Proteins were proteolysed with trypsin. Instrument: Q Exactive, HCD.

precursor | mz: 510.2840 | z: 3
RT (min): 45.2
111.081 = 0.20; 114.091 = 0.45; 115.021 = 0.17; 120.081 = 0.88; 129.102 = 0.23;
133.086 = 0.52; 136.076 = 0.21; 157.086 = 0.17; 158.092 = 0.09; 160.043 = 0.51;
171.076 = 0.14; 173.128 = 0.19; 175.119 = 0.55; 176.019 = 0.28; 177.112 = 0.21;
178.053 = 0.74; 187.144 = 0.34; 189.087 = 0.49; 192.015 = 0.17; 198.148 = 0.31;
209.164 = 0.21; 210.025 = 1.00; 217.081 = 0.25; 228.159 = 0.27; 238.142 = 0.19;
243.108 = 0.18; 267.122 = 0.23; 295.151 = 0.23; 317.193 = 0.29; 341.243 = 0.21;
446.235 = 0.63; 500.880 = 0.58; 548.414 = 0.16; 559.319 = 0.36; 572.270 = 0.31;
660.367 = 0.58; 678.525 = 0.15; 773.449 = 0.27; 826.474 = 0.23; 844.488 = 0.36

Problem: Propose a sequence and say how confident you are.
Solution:
#1 SEGANLLALTIEAAR (confident)

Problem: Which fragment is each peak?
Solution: 158.092 (y1-NH3); 175.119 (y1); 189.087 (a2); 217.081 (b2); 243.108 (int(GAN)); 317.193 (y3); 446.235 (y4); 559.319 (y5); 572.270 (b6); 660.367 (y6); 773.449 (y7); 826.474 (y8-H2O); 844.488 (y8)

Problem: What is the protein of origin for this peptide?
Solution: methylmalonyl-CoA mutase (A0A1I8GLJ5), residues 542 to 556 (shared; other genes: 5).